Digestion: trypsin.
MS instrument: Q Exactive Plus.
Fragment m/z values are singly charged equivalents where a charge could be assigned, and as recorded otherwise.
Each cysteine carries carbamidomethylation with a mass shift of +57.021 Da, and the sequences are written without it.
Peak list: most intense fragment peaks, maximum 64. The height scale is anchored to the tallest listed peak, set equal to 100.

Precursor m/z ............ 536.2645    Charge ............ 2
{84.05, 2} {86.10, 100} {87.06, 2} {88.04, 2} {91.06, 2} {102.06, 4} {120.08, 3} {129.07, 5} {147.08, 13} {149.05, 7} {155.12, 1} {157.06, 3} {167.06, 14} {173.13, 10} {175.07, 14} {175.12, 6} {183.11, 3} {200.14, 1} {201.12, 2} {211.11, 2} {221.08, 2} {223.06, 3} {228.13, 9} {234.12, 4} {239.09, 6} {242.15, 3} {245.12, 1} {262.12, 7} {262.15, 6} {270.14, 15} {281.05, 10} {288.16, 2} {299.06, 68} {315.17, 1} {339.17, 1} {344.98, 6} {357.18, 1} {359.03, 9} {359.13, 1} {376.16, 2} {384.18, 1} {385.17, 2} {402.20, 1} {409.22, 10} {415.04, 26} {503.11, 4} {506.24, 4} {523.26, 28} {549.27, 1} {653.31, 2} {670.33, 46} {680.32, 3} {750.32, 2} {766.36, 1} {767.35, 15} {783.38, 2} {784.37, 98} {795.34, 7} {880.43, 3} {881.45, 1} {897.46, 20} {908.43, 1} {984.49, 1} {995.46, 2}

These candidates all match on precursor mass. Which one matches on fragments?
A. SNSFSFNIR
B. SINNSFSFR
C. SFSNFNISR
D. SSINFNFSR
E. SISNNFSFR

D fits best. Compare the matched b and y ions: 2 for A, 5 for B, 3 for C, 12 for D and 8 for E.

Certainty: 99%
Explained peaks: immonium L/I at 86.10 | immonium N at 87.06 | immonium F at 120.08 | a(2) at 147.08 | b(2)-H2O at 157.06 | internal-SI-CO at 173.13 | b(2) at 175.07 | y(1) at 175.12 | internal-SI-H2O at 183.11 | internal-IN-CO at 200.14 | internal-SI at 201.12 | internal-IN at 228.13 | internal-NF-CO at 234.12 | y(2)-NH3 at 245.12 | internal-NF at 262.12 | y(2) at 262.15 | b(3)-H2O at 270.14 | b(3) at 288.16 | internal-SIN at 315.17 | internal-NFN at 376.16 | b(4)-H2O at 384.18 | b(4)-NH3 at 385.17 | b(4) at 402.20 | y(3) at 409.22 | y(4)-NH3 at 506.24 | y(4) at 523.26 | b(5) at 549.27 | y(5)-NH3 at 653.31 | y(5) at 670.33 | y(6)-H2O at 766.36 | y(6)-NH3 at 767.35 | y(6) at 784.37 | y(7)-NH3 at 880.43 | y(7) at 897.46 | y(8) at 984.49